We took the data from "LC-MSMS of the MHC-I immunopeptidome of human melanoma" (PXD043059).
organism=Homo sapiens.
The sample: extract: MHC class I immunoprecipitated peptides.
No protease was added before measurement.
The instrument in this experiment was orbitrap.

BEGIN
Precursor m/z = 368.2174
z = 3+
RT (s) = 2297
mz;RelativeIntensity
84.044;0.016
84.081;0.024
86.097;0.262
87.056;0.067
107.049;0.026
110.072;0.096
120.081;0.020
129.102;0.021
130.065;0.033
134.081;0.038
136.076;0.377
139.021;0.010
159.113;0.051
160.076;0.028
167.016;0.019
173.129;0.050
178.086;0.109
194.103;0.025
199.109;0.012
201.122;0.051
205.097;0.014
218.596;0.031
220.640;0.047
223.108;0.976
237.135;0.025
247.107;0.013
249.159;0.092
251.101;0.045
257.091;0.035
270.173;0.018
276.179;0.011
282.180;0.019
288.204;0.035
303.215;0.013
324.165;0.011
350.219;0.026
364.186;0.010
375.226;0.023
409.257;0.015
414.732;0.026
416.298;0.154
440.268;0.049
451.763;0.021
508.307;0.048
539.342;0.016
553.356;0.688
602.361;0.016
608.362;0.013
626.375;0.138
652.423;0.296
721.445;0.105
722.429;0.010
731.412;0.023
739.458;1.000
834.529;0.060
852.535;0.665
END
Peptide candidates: {"SYLSVHKRI": 0.99}
Modifications: none; Formula: C50H83N15O13; Calculated monoisotopic mass: 1101.6295 Da; Matched intensity: 81%; Backbone bonds with an ion: 7 of 8; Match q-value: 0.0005; Protein: Zinc finger protein 558 (ZNF558, Q96NG5); Residues: 389-397; Order not fixed by the main ion series: R8-I9
Peak annotations: y6 = 739.458, a2 = 223.108, y4 = 553.356, y7 = 852.535, imm(Y) = 136.076, y5 = 652.423, imm(L/I) = 86.097, y3 = 416.298, y6-H2O = 721.445, imm(H) = 110.072, y7-H2O = 834.529, int(LS) = 201.122, int(LS-CO) = 173.129, y8++ = 508.307, b2 = 251.101, y2 = 288.204, int(VH) = 237.135, imm(K-NH3) = 84.081, int(SVH) = 324.165, b3 = 364.186, y6-NH3 = 722.429